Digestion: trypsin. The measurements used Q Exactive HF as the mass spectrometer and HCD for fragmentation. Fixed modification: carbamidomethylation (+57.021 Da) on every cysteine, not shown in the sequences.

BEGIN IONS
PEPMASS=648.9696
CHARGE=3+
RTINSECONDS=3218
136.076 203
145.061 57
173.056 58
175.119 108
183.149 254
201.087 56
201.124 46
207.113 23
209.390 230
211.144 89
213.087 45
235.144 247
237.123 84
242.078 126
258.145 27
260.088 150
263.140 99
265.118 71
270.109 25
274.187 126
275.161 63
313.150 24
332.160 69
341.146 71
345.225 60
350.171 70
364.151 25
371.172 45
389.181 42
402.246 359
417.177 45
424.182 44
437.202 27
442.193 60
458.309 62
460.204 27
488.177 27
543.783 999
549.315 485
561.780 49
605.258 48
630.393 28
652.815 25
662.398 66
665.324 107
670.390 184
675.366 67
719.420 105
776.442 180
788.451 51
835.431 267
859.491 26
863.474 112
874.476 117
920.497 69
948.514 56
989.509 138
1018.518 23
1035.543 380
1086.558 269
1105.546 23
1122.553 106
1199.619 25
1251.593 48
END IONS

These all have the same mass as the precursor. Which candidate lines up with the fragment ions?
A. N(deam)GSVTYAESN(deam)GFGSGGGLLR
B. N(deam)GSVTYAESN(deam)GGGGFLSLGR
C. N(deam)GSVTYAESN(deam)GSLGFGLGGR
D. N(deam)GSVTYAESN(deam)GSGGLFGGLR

Option D.

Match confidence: firm
Assignments: y1 +R at 175.119; y3 +GL at 345.225; y4 +G at 402.246; y5 +F at 549.315; y5²⁺ at 275.161; y6 +L at 662.398; y7 +G at 719.420; y8 +G at 776.442; y9 +S at 863.474; y10 +G at 920.497; y12 +SN(deam) at 1122.553; y12²⁺ at 561.780; y13 +E at 1251.593; b2 +N(deam)G at 173.056; b3 +S at 260.088; b5 +VT at 460.204; y14-H2O²⁺ at 652.815; b3-H2O at 242.078; b4-H2O at 341.146; b5-H2O at 442.193; b6-H2O at 605.258; a2 at 145.061; int YAE at 364.151; Imm-Y at 136.076